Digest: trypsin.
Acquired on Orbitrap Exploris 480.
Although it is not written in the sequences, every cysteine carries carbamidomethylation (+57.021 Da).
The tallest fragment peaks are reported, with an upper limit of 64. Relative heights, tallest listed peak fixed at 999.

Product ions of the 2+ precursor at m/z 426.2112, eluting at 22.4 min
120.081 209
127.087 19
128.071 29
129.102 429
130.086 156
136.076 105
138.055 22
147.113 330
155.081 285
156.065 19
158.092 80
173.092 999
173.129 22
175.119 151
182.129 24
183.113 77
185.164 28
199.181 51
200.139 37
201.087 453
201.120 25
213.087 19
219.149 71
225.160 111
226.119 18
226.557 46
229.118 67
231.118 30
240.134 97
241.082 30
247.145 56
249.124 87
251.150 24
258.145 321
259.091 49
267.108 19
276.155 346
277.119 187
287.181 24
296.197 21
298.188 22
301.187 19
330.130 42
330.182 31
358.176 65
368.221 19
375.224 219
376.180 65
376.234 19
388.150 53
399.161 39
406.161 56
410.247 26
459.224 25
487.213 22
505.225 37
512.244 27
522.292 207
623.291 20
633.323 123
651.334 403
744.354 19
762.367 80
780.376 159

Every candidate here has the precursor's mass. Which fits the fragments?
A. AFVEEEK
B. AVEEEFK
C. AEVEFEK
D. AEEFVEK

Candidate D: AEEFVEK. b and y ions with a match: 3 for A, 2 for B, 5 for C and 8 for D.

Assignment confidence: 0.99
Interpreted peaks: 120.081: imm(F), 129.102: y1-H2O, 130.086: y1-NH3, 147.113: y1, 173.092: a2, 201.087: b2, 219.149: FV-CO internal, 229.118: VE internal, 241.082: EE-H2O internal, 247.145: FV internal, 249.124: EF-CO internal, 258.145: y2-H2O, 259.091: EE internal, 276.155: y2, 277.119: EF internal, 330.130: b3, 375.224: y3, 388.150: EEF-H2O internal, 406.161: EEF internal, 522.292: y4, 633.323: y5-H2O, 651.334: y5, 762.367: y6-H2O, 780.376: y6